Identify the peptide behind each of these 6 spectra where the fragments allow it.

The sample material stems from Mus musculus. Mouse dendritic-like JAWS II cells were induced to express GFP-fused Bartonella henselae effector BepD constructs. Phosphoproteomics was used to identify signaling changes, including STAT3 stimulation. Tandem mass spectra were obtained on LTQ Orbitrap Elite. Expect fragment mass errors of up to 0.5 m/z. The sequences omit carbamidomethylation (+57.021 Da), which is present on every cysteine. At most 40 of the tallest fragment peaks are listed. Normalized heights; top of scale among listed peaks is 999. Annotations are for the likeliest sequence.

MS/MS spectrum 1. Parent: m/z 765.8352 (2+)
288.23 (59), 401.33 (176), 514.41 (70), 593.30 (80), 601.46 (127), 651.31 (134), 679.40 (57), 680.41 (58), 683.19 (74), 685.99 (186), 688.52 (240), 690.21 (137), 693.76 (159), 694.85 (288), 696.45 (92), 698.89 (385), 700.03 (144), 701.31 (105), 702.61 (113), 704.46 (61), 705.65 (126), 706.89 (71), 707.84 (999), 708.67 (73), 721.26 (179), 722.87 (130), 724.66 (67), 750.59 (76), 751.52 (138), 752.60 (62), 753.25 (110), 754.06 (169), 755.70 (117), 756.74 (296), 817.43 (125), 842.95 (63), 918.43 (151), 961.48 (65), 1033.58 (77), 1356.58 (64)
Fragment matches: 288.23 (y2) | 401.33 (y3) | 514.41 (y4) | 601.46 (y5) | 688.52 (y6) | 817.43 (y7) | 918.43 (y8) | 1033.58 (y9) | 651.31 (y11^2) | 1356.58 (b13) | 756.74 (precursor-18^2)
Likeliest peptide: GGDTS[+79.9663]DTESSIIIR
ID confidence: more likely than not
Could also be: GGDT[+79.9663]SDTESSIIIR - less likely
Positional isomers that this scan does not fully resolve.

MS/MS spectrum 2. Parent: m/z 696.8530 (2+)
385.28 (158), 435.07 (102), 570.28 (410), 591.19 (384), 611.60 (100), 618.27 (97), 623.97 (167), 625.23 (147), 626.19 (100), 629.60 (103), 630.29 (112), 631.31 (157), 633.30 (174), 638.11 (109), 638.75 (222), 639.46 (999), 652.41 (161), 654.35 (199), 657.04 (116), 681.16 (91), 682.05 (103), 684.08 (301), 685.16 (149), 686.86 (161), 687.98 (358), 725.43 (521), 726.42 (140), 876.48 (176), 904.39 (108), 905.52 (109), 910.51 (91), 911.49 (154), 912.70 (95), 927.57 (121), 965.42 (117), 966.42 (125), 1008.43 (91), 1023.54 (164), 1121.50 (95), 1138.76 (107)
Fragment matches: 385.28 (y3) | 611.60 (y5) | 725.43 (y6) | 911.49 (y8) | 1008.43 (b9) | 1121.50 (b10) | 1138.76 (y11-98) | 570.28 (b6-98) | 684.08 (b7-98) | 910.51 (b9-98) | 1023.54 (b10-98) | 687.98 (precursor-18^2) | 685.16 (b7-98 iso1) | 726.42 (y6 iso1)
Likeliest peptide: RSAS[+79.9663]ADNLILPR
ID confidence: about even
Could also be: RS[+79.9663]ASADNLILPR - about even
Positional isomers that this scan does not fully resolve.

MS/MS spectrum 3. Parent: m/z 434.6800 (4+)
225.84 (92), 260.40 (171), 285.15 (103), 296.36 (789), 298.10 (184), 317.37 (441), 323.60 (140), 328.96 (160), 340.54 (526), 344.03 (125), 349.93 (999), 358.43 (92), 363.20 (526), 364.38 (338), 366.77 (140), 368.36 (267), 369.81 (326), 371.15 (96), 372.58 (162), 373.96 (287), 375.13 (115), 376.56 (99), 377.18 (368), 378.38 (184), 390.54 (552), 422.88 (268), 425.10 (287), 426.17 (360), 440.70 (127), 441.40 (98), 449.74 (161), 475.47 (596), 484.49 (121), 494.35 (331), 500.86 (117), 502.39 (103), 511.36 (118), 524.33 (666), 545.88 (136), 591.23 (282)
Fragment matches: 363.20 (y3) | 494.35 (y4) | 591.23 (y5) | 475.47 (y11^3) | 225.84 (b3^2) | 260.40 (b4-98^2) | 328.96 (b5-98^2) | 440.70 (b7-98^2) | 524.33 (b8-98^2) | 285.15 (a2)
Likeliest peptide: RRHS[+79.9663]HSHS[+79.9663]PMSTR
ID confidence: more likely than not
Could also be: RRHSHS[+79.9663]HS[+79.9663]PMSTR - less likely
Positional isomers that this scan does not fully resolve.

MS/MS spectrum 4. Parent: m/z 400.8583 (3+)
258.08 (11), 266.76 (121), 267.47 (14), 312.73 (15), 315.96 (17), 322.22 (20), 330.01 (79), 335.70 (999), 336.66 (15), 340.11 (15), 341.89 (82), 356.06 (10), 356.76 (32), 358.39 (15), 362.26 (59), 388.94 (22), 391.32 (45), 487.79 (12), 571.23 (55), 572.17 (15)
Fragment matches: nothing assigned
Likeliest peptide: unassigned

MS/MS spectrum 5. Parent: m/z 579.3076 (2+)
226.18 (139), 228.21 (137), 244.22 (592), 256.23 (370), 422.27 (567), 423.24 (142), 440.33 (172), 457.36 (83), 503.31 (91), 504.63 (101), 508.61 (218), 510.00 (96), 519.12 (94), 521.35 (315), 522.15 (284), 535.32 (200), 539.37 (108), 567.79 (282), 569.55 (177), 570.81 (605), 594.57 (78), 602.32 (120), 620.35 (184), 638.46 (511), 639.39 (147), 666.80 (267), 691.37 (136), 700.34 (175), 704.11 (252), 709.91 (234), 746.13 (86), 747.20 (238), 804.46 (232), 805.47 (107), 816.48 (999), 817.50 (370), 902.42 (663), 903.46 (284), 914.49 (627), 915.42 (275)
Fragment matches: 244.22 (y2) | 440.33 (y4) | 638.46 (y6) | 805.47 (y7) | 902.42 (y8) | 256.23 (b2) | 914.49 (b8) | 226.18 (y2-18) | 804.46 (y8-98) | 503.31 (b4-17) | 620.35 (b6-98) | 700.34 (b6-18) | 816.48 (b8-98) | 457.36 (b9-98^2) | 228.21 (a2) | 422.27 (b4-98 or y4-18) | 639.39 (y6 iso1) | 817.50 (b8-98 iso1) | 903.46 (y8 iso1) | 915.42 (b8 iso1)
Likeliest peptide: RVPS[+79.9663]PTPVPK
ID confidence: almost certain
Mods: phosphorylation on S4
Precursor mass error: +0.1 ppm
Stretches of unproven order: R1-V2, P5-T6, P7-V8, P9-K10

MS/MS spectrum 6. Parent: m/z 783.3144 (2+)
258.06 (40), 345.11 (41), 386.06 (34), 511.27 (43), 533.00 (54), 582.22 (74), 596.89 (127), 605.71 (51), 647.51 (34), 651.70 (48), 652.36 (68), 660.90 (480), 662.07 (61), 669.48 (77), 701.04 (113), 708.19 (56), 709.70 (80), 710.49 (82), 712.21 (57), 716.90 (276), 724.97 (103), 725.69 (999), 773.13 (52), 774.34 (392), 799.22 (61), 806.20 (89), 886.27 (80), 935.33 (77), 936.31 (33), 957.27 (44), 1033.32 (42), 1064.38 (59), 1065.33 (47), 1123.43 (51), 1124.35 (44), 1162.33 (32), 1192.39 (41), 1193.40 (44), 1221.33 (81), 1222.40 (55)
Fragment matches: 799.22 (y6) | 886.27 (y7) | 957.27 (y8) | 1221.33 (y10) | 345.11 (b3) | 1033.32 (b9) | 1162.33 (b10) | 709.70 (b12^2) | 258.06 (y2-18) | 386.06 (y3-18) | 1123.43 (y10-98) | 511.27 (b5-98) | 582.22 (b6-98) | 806.20 (b8-98) | 935.33 (b9-98) | 1064.38 (b10-98) | 1192.39 (b11-98) | 596.89 (b11-98^2) | 660.90 (b12-98^2) | 774.34 (precursor-18^2) | 936.31 (b9-98 iso1) | 1065.33 (b10-98 iso1) | 1222.40 (y10 iso1)
Likeliest peptide: SRTPS[+79.9663]ASHEEQQE
ID confidence: highly likely
Mods: phosphorylation on S5
Precursor mass error: -0.8 ppm
Stretches of unproven order: S1-T3, P4-S5, H8-E9